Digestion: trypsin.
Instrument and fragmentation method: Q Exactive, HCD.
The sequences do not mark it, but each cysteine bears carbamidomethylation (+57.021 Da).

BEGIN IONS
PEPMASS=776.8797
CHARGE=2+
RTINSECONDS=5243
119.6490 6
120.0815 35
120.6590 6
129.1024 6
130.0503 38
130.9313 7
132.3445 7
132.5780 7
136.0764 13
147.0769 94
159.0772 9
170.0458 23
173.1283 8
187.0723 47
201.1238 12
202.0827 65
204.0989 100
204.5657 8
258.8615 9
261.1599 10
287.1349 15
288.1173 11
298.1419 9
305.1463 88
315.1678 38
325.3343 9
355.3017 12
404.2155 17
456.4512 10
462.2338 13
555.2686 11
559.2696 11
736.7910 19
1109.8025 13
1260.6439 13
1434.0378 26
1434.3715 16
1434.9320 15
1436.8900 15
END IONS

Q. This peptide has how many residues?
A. Residues: 15.

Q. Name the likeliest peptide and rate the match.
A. SNLFEDATSALVTGQ
Estimated probability: 99%
Lower-ranked matches: nothing close

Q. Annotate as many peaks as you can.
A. 120.0815 [Imm-F], 130.0503 [y1-NH3], 147.0769 [y1], 159.0772 [int SA], 173.1283 [int VT-CO], 187.0723 [y2-NH3], 201.1238 [int VT], 202.0827 [b2], 204.0989 [y2], 261.1599 [int LF], 287.1349 [y3-H2O], 288.1173 [y3-NH3], 298.1419 [b3-NH3], 305.1463 [y3], 315.1678 [b3], 404.2155 [y4], 462.2338 [b4]

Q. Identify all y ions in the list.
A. y1, y2, y3 and y4.